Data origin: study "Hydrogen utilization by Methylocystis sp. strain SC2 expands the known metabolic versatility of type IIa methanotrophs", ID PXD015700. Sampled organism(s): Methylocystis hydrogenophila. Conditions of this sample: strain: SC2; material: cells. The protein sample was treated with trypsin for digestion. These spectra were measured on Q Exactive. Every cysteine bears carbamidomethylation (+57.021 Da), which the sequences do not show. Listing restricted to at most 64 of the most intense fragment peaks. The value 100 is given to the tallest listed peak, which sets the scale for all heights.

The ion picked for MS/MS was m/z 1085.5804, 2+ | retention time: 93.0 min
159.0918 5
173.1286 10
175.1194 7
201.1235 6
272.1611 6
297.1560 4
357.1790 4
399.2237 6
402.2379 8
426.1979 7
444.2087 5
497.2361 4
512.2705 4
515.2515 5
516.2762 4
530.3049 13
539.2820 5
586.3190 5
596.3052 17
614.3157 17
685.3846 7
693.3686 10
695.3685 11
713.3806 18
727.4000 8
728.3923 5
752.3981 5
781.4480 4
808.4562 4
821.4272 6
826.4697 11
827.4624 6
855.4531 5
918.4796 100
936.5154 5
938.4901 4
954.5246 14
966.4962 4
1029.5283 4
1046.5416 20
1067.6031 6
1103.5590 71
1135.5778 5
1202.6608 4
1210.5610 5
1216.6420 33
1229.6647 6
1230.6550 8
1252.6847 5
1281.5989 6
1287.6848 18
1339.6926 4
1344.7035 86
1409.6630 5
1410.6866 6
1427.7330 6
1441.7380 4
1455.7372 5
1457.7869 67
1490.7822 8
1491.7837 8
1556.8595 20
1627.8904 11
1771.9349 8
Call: no peptide assigned